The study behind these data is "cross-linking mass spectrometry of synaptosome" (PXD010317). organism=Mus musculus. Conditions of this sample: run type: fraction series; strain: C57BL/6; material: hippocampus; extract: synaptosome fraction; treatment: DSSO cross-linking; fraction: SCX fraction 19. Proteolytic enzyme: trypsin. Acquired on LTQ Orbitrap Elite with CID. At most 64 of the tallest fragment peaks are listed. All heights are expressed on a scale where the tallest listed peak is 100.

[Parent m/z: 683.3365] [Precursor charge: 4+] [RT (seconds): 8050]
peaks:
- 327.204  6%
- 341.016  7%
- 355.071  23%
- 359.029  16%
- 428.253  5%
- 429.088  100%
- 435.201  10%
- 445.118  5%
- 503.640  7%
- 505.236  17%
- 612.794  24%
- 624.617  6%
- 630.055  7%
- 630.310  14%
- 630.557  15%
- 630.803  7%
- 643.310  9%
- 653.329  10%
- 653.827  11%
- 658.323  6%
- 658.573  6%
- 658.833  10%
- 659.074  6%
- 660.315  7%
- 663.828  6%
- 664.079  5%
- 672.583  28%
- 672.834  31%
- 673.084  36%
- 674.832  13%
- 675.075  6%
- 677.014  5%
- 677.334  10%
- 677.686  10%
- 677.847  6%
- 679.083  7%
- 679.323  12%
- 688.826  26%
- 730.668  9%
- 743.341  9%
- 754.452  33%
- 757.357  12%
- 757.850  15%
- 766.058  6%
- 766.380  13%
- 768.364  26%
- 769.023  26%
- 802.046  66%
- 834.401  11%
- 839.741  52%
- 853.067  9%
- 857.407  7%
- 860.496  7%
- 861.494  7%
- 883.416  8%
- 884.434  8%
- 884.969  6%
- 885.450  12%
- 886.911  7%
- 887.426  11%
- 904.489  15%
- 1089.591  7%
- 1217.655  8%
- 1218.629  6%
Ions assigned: y3 +MER at 435.201, y10++ at 660.315, y11++ +G at 688.826, y12++ +H at 757.357, y12+++ at 505.236, y17+++ at 730.668, y18+++ +I at 768.364, y19+++ +T at 802.046, y20+++ +L at 839.741, y20++++ at 630.055, b3 +(carb)-GLL at 327.204, b4 +T at 428.253, b7 +IRY at 860.496, b10 +PME at 1217.655, b11++ +H at 677.847, b19+++ at 766.058, p-NH3++++ at 679.083, y20++++ M+1 at 630.310, y20++++ M+2 at 630.557, y20++++ M+3 at 630.803, b7 M+1 at 861.494
Candidate peptides: {"(carb)-GLLTIRYPMEHGVVRDWNDMER": 0.35, "anything else": 0.65}